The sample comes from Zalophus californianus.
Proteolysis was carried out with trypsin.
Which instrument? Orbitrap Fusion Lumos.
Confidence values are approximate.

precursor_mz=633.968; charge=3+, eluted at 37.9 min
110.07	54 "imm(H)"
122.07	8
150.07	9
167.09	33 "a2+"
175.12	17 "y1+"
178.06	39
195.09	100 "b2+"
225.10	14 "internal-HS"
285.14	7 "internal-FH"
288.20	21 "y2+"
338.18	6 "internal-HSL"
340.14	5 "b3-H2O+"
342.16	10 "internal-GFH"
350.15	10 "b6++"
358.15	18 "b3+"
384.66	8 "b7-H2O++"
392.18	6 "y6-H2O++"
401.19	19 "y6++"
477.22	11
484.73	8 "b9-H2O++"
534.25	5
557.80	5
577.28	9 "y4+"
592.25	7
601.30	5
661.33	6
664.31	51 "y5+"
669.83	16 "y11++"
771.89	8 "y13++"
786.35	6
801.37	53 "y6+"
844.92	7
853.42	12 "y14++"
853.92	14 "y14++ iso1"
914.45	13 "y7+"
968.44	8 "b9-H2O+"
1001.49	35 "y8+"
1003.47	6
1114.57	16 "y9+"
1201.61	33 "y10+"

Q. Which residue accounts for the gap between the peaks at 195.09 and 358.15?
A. The gap equals 163.06 and corresponds to tyrosine (Y), which has a residue mass of 163.06.

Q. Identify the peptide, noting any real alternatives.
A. GHYGFHSLSIHSC(+57.02)ELR, secure

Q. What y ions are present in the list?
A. y1, y2, y4, y5, y6, y7, y8, y9, y10, y11, y13 and y14.

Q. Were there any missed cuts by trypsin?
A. No.